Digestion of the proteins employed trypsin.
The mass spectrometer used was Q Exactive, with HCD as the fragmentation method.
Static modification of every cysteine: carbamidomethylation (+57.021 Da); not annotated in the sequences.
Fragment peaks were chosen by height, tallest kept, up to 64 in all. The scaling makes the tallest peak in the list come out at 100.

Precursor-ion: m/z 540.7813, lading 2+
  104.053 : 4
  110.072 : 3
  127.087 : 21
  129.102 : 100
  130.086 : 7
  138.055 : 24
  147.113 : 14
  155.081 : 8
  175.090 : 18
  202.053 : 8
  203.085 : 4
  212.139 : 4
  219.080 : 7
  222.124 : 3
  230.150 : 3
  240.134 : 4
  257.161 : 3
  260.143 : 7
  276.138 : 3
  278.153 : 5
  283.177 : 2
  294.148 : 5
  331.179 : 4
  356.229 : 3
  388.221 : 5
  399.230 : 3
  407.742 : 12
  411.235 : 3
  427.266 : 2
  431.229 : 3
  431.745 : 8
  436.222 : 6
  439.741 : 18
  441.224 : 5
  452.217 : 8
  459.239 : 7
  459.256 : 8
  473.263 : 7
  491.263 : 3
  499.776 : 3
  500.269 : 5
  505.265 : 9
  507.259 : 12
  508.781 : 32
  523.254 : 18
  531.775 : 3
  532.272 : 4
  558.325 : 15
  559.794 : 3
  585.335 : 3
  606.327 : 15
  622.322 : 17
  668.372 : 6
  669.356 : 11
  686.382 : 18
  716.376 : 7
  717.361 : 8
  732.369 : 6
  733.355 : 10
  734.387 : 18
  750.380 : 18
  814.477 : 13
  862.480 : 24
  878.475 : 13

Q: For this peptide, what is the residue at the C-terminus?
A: K, lysine.

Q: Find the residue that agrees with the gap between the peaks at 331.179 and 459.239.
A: The spacing of 128.060 matches glutamine (Q), whose residue mass is 128.059.

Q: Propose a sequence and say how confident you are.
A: AMKQVAGTM[Oxidation]K [high, 99%]

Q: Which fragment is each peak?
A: 104.05 (immonium M), 129.10 (y1-H2O), 130.09 (y1-NH3), 147.11 (y1), 175.09 (a2), 203.09 (b2), 230.15 (y2-CH4SO), 276.14 (y2-H2O), 294.15 (y2), 331.18 (b3), 356.23 (int KQV), 388.22 (y4-CH4SO), 407.74 (y8-CH4SO++), 427.27 (int KQVA), 431.23 (y8-NH3++), 439.74 (y8++), 441.22 (b4-H2O), 452.22 (y4), 459.24 (b4), 459.26 (y5-CH4SO), 473.26 (y9-CH4SO++), 505.27 (y9++), 508.78 (prec-CH4SO++), 523.25 (y5), 531.78 (prec-H2O++), 532.27 (prec-NH3++), 558.33 (y6-CH4SO), 622.32 (y6), 686.38 (y7-CH4SO), 732.37 (y7-H2O), 733.36 (y7-NH3), 750.38 (y7), 814.48 (y8-CH4SO), 878.48 (y8)

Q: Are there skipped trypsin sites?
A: Cleavage did not occur after K3; the total is 1.